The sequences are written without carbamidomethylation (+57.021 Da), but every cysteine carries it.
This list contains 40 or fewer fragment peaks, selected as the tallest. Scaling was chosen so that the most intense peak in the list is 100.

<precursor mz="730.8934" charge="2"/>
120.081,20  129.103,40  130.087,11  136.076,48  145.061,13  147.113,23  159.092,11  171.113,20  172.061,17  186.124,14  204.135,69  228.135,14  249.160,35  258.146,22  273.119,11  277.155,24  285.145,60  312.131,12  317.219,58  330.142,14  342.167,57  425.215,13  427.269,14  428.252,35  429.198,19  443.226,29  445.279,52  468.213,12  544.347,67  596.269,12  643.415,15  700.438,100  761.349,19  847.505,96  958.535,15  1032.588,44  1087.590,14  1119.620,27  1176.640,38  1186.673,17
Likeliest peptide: (+42.01)-ELGSGQFGVVQLGK (confidence 0.99)
Formula: C65H105N17O21; Monoisotopic mass: 1459.7671 Da; Precursor mass error: +3.5 ppm; Intensity explained: 84%; Backbone bonds with an ion: 12 of 13; Taxon: Homo sapiens; Order not fixed by the main ion series: G5-Q6
Peak annotations:
mz,ion
147.11,y1
204.14,y2
317.22,y3
445.28,y4
544.35,y5
643.42,y6
700.44,y7
847.51,y8
1032.59,y10
1119.62,y11
1176.64,y12
172.06,b1
285.15,b2
342.17,b3
429.20,b4
761.35,b7
129.10,y1-H2O
130.09,y1-NH3
186.12,y2-H2O
427.27,y4-H2O
428.25,y4-NH3
958.54,y9-NH3
468.21,b5-H2O
596.27,b6-H2O
145.06,internal GS
171.11,internal LG
228.14,internal VQ
258.15,internal LGS
273.12,internal SGQ
330.14,internal GSGQ
120.08,imm. F

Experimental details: The sample material stems from Homo sapiens. Digest: trypsin. Frag. method: HCD.